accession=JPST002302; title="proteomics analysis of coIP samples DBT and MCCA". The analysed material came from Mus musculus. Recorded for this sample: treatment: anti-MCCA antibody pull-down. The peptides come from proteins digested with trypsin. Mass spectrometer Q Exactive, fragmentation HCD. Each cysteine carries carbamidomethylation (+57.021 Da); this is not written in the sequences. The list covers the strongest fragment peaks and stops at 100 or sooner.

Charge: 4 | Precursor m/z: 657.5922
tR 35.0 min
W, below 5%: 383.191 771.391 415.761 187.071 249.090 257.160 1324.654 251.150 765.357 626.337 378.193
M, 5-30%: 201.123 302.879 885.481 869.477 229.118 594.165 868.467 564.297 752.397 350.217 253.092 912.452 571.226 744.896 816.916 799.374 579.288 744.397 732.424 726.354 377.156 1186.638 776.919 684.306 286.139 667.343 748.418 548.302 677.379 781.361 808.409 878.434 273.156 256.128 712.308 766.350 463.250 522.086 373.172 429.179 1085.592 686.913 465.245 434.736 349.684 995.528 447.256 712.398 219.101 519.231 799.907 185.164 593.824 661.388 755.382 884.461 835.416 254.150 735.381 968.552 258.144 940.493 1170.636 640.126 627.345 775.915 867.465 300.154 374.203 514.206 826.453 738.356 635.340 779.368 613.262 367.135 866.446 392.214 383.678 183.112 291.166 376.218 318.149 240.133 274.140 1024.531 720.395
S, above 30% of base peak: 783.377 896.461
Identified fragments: [(376.218, "y3"), (447.256, "y4"), (548.302, "y5"), (661.388, "y6"), (732.424, "y7"), (885.481, "y8"), (1085.592, "y10"), (1186.638, "y11"), (593.824, "y11²⁺"), (667.343, "y12²⁺"), (752.397, "y14²⁺"), (816.916, "y15²⁺"), (866.446, "y16²⁺"), (350.217, "b3"), (465.245, "b4"), (579.288, "b5"), (726.354, "b6"), (783.377, "b7"), (896.461, "b8"), (995.528, "b9"), (257.160, "y2-H2O"), (258.144, "y2-NH3"), (867.465, "y8-H2O"), (635.340, "y12-CH4SO²⁺"), (720.395, "y14-CH4SO²⁺"), (808.409, "y15-NH3²⁺"), (766.350, "b7-NH3"), (383.191, "b7-H2O²⁺"), (383.678, "b7-NH3²⁺"), (185.164, "a2"), (755.382, "a7"), (868.467, "a8"), (183.112, "TV-H2O internal"), (187.071, "EG internal"), (201.123, "TV internal"), (229.118, "VE internal"), (249.090, "M(+15.99)T internal"), (251.150, "IH internal"), (253.092, "HD internal"), (256.128, "TAT-H2O internal"), (274.140, "TAT internal"), (286.139, "VEG internal"), (300.154, "EGL internal"), (318.149, "GLM(+15.99) internal"), (367.135, "HDN internal"), (514.206, "HDNF internal"), (869.477, "a8+i")]
Top hit: VIHDNFGIVEGLM(+15.99)TTVH(+15.99)AITATQK [0.55]
Observed mass: 2626.340 Da